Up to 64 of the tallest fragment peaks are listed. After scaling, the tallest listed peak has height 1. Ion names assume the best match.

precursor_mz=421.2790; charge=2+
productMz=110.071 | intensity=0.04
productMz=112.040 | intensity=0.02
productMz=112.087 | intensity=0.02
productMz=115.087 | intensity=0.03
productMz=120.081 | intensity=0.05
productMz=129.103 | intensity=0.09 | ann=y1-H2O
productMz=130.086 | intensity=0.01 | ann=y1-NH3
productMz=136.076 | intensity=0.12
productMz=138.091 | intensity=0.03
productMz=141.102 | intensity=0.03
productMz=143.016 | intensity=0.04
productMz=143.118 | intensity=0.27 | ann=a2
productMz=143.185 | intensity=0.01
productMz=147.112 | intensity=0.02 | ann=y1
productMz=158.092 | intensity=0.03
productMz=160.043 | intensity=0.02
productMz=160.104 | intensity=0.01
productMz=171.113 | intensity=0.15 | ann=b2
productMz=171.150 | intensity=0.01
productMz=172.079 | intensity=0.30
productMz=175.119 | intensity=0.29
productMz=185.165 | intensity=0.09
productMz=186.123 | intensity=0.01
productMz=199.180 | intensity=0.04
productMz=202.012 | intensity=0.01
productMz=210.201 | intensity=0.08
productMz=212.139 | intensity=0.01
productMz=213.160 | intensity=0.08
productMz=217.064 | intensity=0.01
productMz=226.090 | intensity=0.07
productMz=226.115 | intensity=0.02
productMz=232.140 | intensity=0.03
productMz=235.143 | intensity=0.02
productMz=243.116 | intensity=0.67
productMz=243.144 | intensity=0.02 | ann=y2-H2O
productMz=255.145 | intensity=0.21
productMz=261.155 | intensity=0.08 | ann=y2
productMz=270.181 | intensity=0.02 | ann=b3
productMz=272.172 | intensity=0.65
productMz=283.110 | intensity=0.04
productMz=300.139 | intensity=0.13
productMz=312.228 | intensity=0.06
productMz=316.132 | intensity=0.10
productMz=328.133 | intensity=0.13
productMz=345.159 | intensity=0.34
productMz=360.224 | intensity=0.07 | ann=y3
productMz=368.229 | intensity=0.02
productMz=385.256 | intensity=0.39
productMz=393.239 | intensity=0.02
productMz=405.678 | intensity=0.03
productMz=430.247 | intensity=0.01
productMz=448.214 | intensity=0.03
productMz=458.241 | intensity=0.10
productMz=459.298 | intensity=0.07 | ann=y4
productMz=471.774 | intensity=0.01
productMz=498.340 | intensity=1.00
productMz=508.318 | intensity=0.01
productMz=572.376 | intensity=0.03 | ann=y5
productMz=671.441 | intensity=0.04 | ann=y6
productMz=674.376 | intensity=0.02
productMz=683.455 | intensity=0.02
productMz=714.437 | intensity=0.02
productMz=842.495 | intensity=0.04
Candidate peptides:
1. AVVIVVNK (prob. 90%)
Explained intensity: 13%; Cleavages seen: 6 of 7; Precursor neutral mass: 840.543 Da; Order not shown by the fragments: A1-V2

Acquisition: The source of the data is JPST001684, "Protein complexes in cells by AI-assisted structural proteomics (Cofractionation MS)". Derived from Bacillus subtilis subsp. subtilis str. 168. Experimental condition: strain: 168. Enzymatic digestion was performed using trypsin. Acquired on Q Exactive.